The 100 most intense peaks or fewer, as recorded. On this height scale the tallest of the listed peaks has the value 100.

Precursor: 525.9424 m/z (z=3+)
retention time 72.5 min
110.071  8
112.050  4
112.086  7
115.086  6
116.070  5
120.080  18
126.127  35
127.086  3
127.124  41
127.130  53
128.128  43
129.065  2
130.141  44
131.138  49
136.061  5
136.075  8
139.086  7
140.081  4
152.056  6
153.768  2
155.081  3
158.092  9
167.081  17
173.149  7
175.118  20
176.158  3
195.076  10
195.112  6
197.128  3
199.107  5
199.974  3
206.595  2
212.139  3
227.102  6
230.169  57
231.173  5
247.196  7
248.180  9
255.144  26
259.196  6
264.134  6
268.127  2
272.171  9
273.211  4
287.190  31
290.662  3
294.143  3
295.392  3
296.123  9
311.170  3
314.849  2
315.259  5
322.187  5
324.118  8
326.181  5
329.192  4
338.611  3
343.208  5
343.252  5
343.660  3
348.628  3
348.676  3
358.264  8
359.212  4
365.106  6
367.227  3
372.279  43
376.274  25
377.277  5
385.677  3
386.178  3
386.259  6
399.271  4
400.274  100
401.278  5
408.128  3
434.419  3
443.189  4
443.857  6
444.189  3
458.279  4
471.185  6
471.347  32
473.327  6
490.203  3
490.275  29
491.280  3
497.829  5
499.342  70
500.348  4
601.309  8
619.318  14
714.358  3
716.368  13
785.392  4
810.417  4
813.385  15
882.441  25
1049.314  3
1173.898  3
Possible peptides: {"[+229.1629]-GLVPPS[+79.9663]PEFAPR": 0.99}
Elemental formula: C67[13C]4H112N16[15N]O21P
Precursor error: -0.5 ppm
Intensity explained: 71%
Bond coverage: 9 of 11
Peptide ends: one end was not made by the enzyme
Order taken from the database: P4-S6
Fragment matches: {"112.086": "Imm-R-NH3", "120.080": "Imm-F", "126.127": "reporter ion", "127.124": "reporter ion", "127.130": "reporter ion", "128.128": "reporter ion", "130.141": "reporter ion", "131.138": "reporter ion", "158.092": "y1-NH3", "175.118": "y1", "195.112": "int PP", "197.128": "int VP", "199.107": "int PE-CO", "227.102": "int PE", "230.169": "cleaved tag", "231.173": "cleaved tag 13C", "255.144": "y2-NH3", "259.196": "a1", "272.171": "y2", "287.190": "b1", "326.181": "y3-NH3", "343.208": "y3", "372.279": "a2", "400.274": "b2", "401.278": "b2 13C", "471.347": "a3", "490.275": "y4", "491.280": "y4 13C", "499.342": "b3", "500.348": "b3 13C", "601.309": "y5-H2O", "619.318": "y5", "716.368": "y6", "785.392": "y7-H3PO4", "882.441": "y8-H3PO4"}

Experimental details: Taxon: Homo sapiens. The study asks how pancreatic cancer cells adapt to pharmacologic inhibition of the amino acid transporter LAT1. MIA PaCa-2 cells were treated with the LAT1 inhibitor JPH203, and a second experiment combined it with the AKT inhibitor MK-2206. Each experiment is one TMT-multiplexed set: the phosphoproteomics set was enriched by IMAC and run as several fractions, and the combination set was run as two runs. Proteolytic enzyme: trypsin. Acquired on Q Exactive.